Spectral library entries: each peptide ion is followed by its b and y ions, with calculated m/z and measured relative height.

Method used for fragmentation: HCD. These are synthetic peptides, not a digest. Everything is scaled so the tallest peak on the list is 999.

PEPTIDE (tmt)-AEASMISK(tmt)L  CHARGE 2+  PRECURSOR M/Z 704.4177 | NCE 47
132.1019	50	y1
301.2073	519	b1
430.2499	779	b2
489.3598	230	y2
501.2870	460	b3
576.3918	330	y3
588.3190	999	b4
689.4759	120	y4
719.3596	559	b5
820.5164	60	y5
832.4436	110	b6
919.4756	50	b7

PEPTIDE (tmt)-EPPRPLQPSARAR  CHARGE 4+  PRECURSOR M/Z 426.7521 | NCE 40
175.1190	310	y1
246.1561	150	y2
329.1932	240	y6++
332.5297	10	y9+++
355.2133	370	b4++
359.2128	999	b1
384.5634	10	y10+++
393.2225	90	y7++
402.2572	10	y3
403.7397	190	b5++
416.9143	60	y11+++
449.2652	390	y12+++
449.7645	120	y8++
456.2656	559	b2
460.2818	350	b6++
473.2943	20	y4
486.9508	10	b11+++
498.2909	470	y9++
524.3110	180	b7++
560.3263	60	y5
572.8375	20	b8++
576.3414	10	y10++
616.3535	260	b9++
624.8678	60	y11++
651.8720	10	b10++
657.3791	290	y6
673.3942	100	y12++
785.4377	50	y7
898.5217	30	y8
995.5745	50	y9

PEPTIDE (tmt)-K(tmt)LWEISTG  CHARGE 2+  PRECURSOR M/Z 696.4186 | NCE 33
177.0870	70	y2
264.1190	40	y3
508.3207	999	b4++
564.8627	539	b5++
587.4281	60	b1
608.3787	460	b6++
658.9026	120	b7++
700.5121	50	b2
886.5915	20	b3
1015.6341	80	b4
1128.7181	30	b5
1215.7501	10	b6

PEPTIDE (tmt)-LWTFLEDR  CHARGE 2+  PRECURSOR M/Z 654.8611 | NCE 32
175.1190	999	y1
290.1459	809	y2
343.2543	500	b1
419.1885	40	y3
529.3336	210	b2
532.2725	50	y4
630.3813	230	b3
679.3409	90	y5
777.4497	360	b4
780.3887	170	y6
890.5338	300	b5
966.4680	569	y7
1019.5764	579	b6
1134.6033	669	b7

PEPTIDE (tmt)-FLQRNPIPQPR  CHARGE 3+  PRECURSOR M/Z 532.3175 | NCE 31
175.1190	140	y1
249.1452	80	y4++
272.1717	100	y2
354.2136	20	y6++
377.2386	80	b1
387.7448	619	b4++
400.2303	10	y3
444.7663	729	b5++
489.2856	70	y8++
490.3227	160	b2
493.2927	120	b6++
497.2831	999	y4
549.8347	659	b7++
598.3611	80	b8++
609.8569	110	y10++
610.3671	120	y5
618.3813	170	b3
662.3904	749	b9++
707.4199	739	y6
710.9167	90	b10++
774.4824	20	b4
821.4628	350	y7
888.5253	20	b5
1098.6621	50	b7
1323.7734	10	b9

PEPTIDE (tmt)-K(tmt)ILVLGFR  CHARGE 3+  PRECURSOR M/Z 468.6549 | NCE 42
175.1190	769	y1
294.2177	440	b1++
322.1874	50	y2
350.7597	549	b2++
379.2088	130	y3
407.3018	999	b3++
456.8360	619	b4++
492.2929	240	y4
513.3780	190	b5++
541.8887	240	b6++
587.4281	80	b1
591.3613	180	y5
615.4229	30	b7++
700.5121	40	b2
704.4454	180	y6
813.5963	50	b3
817.5294	130	y7
912.6647	30	b4

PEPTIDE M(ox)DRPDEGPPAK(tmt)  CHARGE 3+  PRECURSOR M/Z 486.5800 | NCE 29
272.6864	120	y3++
316.1288	10	b5++
321.2128	340	y4++
376.2757	140	y1
380.6501	30	b6++
409.1609	110	b7++
419.1707	20	b3
447.3128	160	y2
457.6873	90	b8++
506.2137	10	b9++
544.3656	999	y3
631.2504	50	b5
641.4184	30	y4
760.2930	60	b6
817.3145	789	b7
914.3672	10	b8

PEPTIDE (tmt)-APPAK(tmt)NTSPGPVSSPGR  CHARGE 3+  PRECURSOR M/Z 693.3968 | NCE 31
175.1190	40	y1
301.2073	390	b1
329.1932	50	y3
398.2601	20	b2
416.2252	10	y4
427.2299	30	y9++
462.3076	50	b5++
470.7460	10	y10++
503.2572	30	y5
519.3290	70	b6++
569.8528	110	b7++
613.3689	350	b8++
690.4060	60	b10++
699.3784	30	y7
756.3999	30	y8
756.9202	20	y13++
788.4666	70	b12++
792.4388	10	y14++
831.9826	50	b13++
840.9651	90	y15++
853.4526	240	y9
875.4986	120	b14++
889.4915	999	y16++
940.4847	80	y10
952.5357	50	b16++
1041.5323	40	y11
1155.5753	40	y12
1225.7305	20	b8

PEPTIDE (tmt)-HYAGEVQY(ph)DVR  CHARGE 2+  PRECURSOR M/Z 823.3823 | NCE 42
175.1190	450	y1
274.1874	999	y2
367.2291	400	b1
389.2143	30	y3
394.2004	60	b5++
530.2924	200	b2
601.3296	120	b3
658.3510	70	b4
787.3936	220	b5
859.3710	60	y6
886.4620	60	b6
1045.4351	50	y8
1116.4722	70	y9
1279.5354	60	y10
1372.5773	30	b9

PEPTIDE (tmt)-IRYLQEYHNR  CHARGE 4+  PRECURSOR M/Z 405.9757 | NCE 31
175.1190	320	y1
213.6140	390	y3++
250.1813	110	b2++
289.1619	549	y2
295.1457	290	y4++
331.7130	100	b3++
343.2543	50	b1
388.2550	250	b4++
423.6963	30	y6++
426.2208	639	y3
452.2843	579	b5++
482.9279	30	b9+++
516.8056	999	b6++
589.2841	130	y4
598.3373	230	b7++
718.3267	80	y5
775.5027	30	b4
846.3853	20	y6
903.5613	30	b5
1032.6040	60	b6

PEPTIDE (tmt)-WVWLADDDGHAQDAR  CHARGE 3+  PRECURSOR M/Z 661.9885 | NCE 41
175.1190	430	y1
246.1561	999	y2
349.1725	70	y6++
361.1830	80	y3
377.6832	30	y7++
416.2495	549	b1
435.1967	30	y8++
489.2416	130	y4
492.7101	20	y9++
515.3179	929	b2
560.2787	490	y5
697.3376	50	y6
701.3973	500	b3
754.3591	250	y7
814.4813	160	b4
869.3860	80	y8
885.5184	70	b5
984.4130	80	y9
1000.5453	30	b6
1099.4399	60	y10
1115.5723	20	b7
1170.4771	60	y11
1287.6207	30	b9

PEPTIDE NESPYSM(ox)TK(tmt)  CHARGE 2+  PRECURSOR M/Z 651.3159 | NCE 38
244.0928	999	b2
331.1248	270	b3
356.1991	70	y4++
376.2757	480	y1
428.1776	40	b4
437.7307	90	y5++
477.3234	709	y2
486.2571	909	y6++
529.7731	140	y7++
624.3588	330	y3
711.3909	879	y4
874.4542	280	y5
971.5070	420	y6
1058.5389	90	y7

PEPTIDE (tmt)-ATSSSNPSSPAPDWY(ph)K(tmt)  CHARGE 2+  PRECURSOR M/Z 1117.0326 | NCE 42
301.2073	759	b1
376.2757	929	y1
402.2550	519	b2
489.2870	480	b3
576.3190	539	b4
619.3054	380	y2
663.3511	559	b5
777.3940	999	b6
805.3847	669	y3
874.4468	100	b7
920.4117	90	y4
961.4788	140	b8
1017.4644	470	y5
1048.5109	110	b9
1088.5016	70	y6
1185.5543	140	y7
1272.5863	40	y8

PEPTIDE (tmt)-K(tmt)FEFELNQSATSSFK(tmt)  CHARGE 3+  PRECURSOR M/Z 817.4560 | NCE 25
294.2177	20	b1++
367.7519	20	b2++
376.2757	230	y1
399.7316	20	y5++
432.2732	160	b3++
478.7661	10	y7++
505.8074	60	b4++
523.3442	310	y2
542.7955	70	y8++
570.3287	330	b5++
587.4281	20	b1
599.8169	50	y9++
610.3762	360	y3
626.8707	390	b6++
656.3589	30	y10++
683.8922	490	b7++
697.4082	579	y4
747.9215	999	b8++
791.4375	819	b9++
798.4559	839	y5
826.9561	739	b10++
869.4930	519	y6
877.4799	699	b11++
920.9959	290	b12++
956.5250	679	y7
964.5119	190	b13++
1010.6075	30	b4
1038.0461	110	b14++
1084.5836	170	y8
1139.6501	130	b5
1198.6266	180	y9
1252.7341	130	b6
1311.7106	70	y10
1366.7771	100	b7
1440.7532	20	y11
1494.8357	30	b8
1587.8217	30	y12